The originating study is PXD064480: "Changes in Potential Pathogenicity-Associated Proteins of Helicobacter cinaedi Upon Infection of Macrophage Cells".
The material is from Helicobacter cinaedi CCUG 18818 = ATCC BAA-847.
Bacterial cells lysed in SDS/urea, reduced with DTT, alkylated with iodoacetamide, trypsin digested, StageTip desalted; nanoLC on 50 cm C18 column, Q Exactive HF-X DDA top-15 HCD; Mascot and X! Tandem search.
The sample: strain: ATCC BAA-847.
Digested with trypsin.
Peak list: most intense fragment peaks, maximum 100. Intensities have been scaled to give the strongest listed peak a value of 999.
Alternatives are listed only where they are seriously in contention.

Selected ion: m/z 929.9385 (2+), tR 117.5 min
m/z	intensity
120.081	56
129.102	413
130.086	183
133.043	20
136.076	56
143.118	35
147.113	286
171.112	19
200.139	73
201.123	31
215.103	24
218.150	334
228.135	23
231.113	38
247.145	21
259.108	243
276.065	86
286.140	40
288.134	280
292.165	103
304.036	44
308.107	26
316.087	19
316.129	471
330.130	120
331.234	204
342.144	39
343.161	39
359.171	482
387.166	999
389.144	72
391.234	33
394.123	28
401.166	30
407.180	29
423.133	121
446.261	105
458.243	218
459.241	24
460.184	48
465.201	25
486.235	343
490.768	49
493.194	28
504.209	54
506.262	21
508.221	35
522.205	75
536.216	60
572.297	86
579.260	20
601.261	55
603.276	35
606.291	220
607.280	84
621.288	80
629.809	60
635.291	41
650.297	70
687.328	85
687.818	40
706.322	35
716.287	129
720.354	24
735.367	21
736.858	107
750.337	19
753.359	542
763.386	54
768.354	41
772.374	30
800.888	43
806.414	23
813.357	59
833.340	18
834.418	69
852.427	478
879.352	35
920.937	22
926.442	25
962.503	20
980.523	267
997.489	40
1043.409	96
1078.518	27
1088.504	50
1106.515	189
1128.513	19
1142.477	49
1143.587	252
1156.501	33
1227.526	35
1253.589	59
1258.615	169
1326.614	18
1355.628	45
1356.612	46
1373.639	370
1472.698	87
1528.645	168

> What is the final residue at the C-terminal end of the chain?
Lysine, written K.

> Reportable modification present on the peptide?
Yes. Present: cyclisation to pyroglutamate on the N-terminus and carbamidomethylation on C12.

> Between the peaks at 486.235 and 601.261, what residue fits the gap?
The distance between the peaks is 115.026, which fits the residue mass of aspartate (D), 115.027.

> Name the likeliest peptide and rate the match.
1. (pyro)-QFGAVDDYKVFC(cam)DLAK: 0.99

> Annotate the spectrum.
147.11 y1
218.15 y2
331.23 y3
446.26 y4
606.29 y5
753.36 y6
852.43 y7
980.52 y8
490.77 y8++
1143.59 y9
572.30 y9++
1258.62 y10
629.81 y10++
1373.64 y11
687.33 y11++
1472.70 y12
736.86 y12++
772.37 y13++
800.89 y14++
259.11 b2
316.13 b3
387.17 b4
486.24 b5
601.26 b6
716.29 b7
879.35 b8
1106.52 b10
1253.59 b11
1528.65 b13
129.10 y1-H2O
130.09 y1-NH3
200.14 y2-H2O
201.12 y2-NH3
834.42 y7-H2O
1355.63 y11-H2O
1356.61 y11-NH3
1088.50 b10-H2O
231.11 a2
288.13 a3
359.17 a4
458.24 a5
1078.52 a10
920.94 precursor-H2O++
143.12 int AV-CO
171.11 int AV
215.10 int VD
228.14 int GAV
247.15 int VF
276.07 int C(cam)D
286.14 int AVD
292.17 int YK
308.11 int FC(cam)
330.13 int VDD
343.16 int GAVD
391.23 int YKV
394.12 int DDY
401.17 int AVDD
423.13 int FC(cam)D
460.18 int C(cam)DLA
493.19 int VDDY
506.26 int DYKV
522.21 int VFC(cam)D
536.22 int FC(cam)DL
120.08 F immonium
133.04 C(cam) immonium
136.08 Y immonium

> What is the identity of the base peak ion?
The signal at m/z 387.166 corresponds to b4, namely the first 4 residues (QFGA), charge 1+.

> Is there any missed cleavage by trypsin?
1 altogether: after K9.